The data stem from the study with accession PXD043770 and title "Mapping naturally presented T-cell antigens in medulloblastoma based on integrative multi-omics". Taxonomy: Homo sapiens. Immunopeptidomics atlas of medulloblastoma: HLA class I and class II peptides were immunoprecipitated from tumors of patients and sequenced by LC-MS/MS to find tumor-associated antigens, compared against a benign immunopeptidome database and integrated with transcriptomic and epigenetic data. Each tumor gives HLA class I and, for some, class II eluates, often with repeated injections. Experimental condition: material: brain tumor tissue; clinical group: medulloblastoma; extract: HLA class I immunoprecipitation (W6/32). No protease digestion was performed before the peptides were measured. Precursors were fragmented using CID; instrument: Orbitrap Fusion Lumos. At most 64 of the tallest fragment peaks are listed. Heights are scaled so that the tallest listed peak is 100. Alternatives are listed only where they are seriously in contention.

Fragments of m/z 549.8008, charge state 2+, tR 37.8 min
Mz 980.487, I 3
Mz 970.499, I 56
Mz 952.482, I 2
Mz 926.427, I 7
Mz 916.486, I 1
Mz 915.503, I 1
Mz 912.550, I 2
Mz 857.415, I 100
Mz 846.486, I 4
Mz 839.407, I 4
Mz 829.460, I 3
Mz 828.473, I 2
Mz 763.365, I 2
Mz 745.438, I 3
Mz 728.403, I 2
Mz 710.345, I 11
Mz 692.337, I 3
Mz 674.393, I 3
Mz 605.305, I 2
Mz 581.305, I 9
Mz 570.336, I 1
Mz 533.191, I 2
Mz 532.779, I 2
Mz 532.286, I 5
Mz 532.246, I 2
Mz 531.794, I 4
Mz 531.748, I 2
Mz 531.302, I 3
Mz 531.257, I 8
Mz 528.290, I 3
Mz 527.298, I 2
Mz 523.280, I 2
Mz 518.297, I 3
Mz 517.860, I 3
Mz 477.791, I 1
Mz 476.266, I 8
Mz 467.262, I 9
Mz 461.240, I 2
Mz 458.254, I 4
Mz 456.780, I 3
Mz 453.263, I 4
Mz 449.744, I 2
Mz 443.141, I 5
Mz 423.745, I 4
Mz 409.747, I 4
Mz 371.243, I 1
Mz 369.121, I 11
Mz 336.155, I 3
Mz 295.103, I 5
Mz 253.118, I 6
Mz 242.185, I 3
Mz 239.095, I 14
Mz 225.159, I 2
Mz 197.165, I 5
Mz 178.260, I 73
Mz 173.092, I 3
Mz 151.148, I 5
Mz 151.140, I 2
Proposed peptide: KIFERATSF (prob. 0.99)
Mods: none | Formula: C51H79N13O14 | Calculated mass: 1097.5869 Da | Backbone bonds with an ion: 8 of 8 | Source protein: Rho GTPase-activating protein 29 (ARHGAP29, Q52LW3) | Protein's organism: Homo sapiens | Measured neutral mass: 1097.587 Da
Fragment matches:
Mz 980.487, I 3, ann unassigned
Mz 970.499, I 56, ann y8
Mz 952.482, I 2, ann y8-H2O
Mz 926.427, I 7, ann unassigned
Mz 916.486, I 1, ann b8-NH3
Mz 915.503, I 1, ann b8-H2O
Mz 912.550, I 2, ann unassigned
Mz 857.415, I 100, ann y7
Mz 846.486, I 4, ann b7
Mz 839.407, I 4, ann y7-H2O
Mz 829.460, I 3, ann b7-NH3
Mz 828.473, I 2, ann b7-H2O
Mz 763.365, I 2, ann unassigned
Mz 745.438, I 3, ann b6
Mz 728.403, I 2, ann b6-NH3
Mz 710.345, I 11, ann y6
Mz 692.337, I 3, ann y6-H2O
Mz 674.393, I 3, ann b5
Mz 605.305, I 2, ann unassigned
Mz 581.305, I 9, ann y5
Mz 570.336, I 1, ann unassigned
Mz 533.191, I 2, ann unassigned
Mz 532.779, I 2, ann unassigned
Mz 532.286, I 5, ann unassigned
Mz 532.246, I 2, ann unassigned
Mz 531.794, I 4, ann unassigned
Mz 531.748, I 2, ann unassigned
Mz 531.302, I 3, ann unassigned
Mz 531.257, I 8, ann unassigned
Mz 528.290, I 3, ann unassigned
Mz 527.298, I 2, ann unassigned
Mz 523.280, I 2, ann unassigned
Mz 518.297, I 3, ann b4
Mz 517.860, I 3, ann unassigned
Mz 477.791, I 1, ann unassigned
Mz 476.266, I 8, ann unassigned
Mz 467.262, I 9, ann b8^2+
Mz 461.240, I 2, ann unassigned
Mz 458.254, I 4, ann b8-H2O^2+
Mz 456.780, I 3, ann unassigned
Mz 453.263, I 4, ann unassigned
Mz 449.744, I 2, ann unassigned
Mz 443.141, I 5, ann unassigned
Mz 423.745, I 4, ann b7^2+
Mz 409.747, I 4, ann unassigned
Mz 371.243, I 1, ann b3-H2O
Mz 369.121, I 11, ann unassigned
Mz 336.155, I 3, ann y3-H2O
Mz 295.103, I 5, ann unassigned
Mz 253.118, I 6, ann y2
Mz 242.185, I 3, ann b2
Mz 239.095, I 14, ann unassigned
Mz 225.159, I 2, ann b2-NH3
Mz 197.165, I 5, ann unassigned
Mz 178.260, I 73, ann unassigned
Mz 173.092, I 3, ann internal-AT
Mz 151.148, I 5, ann unassigned
Mz 151.140, I 2, ann unassigned